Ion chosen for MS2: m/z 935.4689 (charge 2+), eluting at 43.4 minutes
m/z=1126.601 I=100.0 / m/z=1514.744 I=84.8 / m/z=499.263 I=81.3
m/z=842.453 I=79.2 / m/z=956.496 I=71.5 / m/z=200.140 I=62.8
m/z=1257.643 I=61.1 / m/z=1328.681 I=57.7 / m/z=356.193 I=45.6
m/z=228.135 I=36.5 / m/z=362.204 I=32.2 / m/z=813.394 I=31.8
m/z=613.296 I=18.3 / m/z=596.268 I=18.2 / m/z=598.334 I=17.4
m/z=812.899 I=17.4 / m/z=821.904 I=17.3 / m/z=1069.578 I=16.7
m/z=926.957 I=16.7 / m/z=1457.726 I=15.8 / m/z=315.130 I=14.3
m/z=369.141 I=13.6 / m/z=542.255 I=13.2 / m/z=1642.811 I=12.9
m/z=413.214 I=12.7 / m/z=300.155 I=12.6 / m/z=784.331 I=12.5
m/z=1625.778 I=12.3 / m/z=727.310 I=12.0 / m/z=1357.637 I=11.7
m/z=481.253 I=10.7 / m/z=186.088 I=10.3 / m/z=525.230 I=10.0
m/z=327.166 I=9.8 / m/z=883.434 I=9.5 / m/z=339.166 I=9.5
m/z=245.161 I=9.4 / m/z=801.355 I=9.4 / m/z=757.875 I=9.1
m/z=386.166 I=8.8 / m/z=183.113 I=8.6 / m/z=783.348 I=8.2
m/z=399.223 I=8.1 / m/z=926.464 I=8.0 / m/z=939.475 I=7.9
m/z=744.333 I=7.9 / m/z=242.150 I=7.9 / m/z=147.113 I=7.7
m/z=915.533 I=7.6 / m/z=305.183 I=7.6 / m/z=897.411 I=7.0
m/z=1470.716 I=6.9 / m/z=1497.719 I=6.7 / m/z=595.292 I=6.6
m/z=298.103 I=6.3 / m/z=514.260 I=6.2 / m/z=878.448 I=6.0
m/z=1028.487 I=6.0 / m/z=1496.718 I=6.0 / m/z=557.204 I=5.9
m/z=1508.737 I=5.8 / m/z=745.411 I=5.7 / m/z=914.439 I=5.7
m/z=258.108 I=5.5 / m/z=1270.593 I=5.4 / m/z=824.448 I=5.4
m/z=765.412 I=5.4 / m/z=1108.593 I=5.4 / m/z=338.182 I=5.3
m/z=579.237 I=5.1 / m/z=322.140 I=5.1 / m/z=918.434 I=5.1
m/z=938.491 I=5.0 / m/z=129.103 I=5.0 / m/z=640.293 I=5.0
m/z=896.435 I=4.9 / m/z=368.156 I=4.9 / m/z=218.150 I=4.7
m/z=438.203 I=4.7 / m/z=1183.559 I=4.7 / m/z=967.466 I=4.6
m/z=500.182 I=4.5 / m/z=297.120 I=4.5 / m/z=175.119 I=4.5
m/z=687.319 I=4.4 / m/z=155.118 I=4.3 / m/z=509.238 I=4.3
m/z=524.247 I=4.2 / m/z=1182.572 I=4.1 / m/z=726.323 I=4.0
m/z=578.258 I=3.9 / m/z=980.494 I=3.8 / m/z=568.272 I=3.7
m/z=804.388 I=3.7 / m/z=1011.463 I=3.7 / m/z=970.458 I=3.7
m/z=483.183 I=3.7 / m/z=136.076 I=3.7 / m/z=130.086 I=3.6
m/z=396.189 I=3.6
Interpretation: NLQGEAMGINPFVHGSAK, near certain
Modified residues: none
Error: +1.6 ppm
Matched intensity: 84%
Cleavages seen: 16 of 17
Source protein: Sulfate adenylyltransferase subunit 2 (cysD, Q7N8L1)
Location: 92-109
Organism: Photorhabdus laumondii
Neutral mass: 1868.923 Da
Annotated peaks:
129.103	y(1)-H2O
130.086	y(1)-NH3
147.113	y(1)
186.088	int. QG
200.140	a(2)
218.150	y(2)
228.135	b(2)
242.150	int. LQ
258.108	int. GEA
297.120	int. QGE-H2O
305.183	y(3)
315.130	int. QGE
338.182	b(3)-H2O
339.166	b(3)-NH3
356.193	b(3)
362.204	y(4)
386.166	int. QGEA
396.189	b(4)-NH3
413.214	b(4)
481.253	y(5)-H2O
499.263	y(5)
514.260	a(5)
524.247	b(5)-H2O
525.230	b(5)-NH3
542.255	b(5)
596.268	b(6)-NH3
598.334	y(6)
613.296	b(6)
726.323	b(7)-H2O
727.310	b(7)-NH3
744.333	b(7)
757.875	y(15)++
783.348	b(8)-H2O
784.331	b(8)-NH3
801.355	b(8)
812.899	y(16)-H2O++
813.394	y(16)-NH3++
821.904	y(16)++
824.448	y(8)-H2O
842.453	y(8)
878.448	y(17)++
896.435	b(9)-H2O
897.411	b(9)-NH3
914.439	b(9)
926.464	precursor-H2O++
926.957	precursor-NH3++
938.491	y(9)-H2O
939.475	y(9)-NH3
956.496	y(9)
1011.463	b(10)-NH3
1028.487	b(10)
1069.578	y(10)
1108.593	y(11)-H2O
1126.601	y(11)
1257.643	y(12)
1328.681	y(13)
1457.726	y(14)
1497.719	y(15)-NH3
1508.737	b(14)
1514.744	y(15)
1625.778	y(16)-NH3
1642.811	y(16)

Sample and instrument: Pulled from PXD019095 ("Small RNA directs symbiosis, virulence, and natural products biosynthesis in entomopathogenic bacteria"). The sample was sourced from Photorhabdus laumondii. Cleaved with trypsin. For these measurements the instrument was Q Exactive.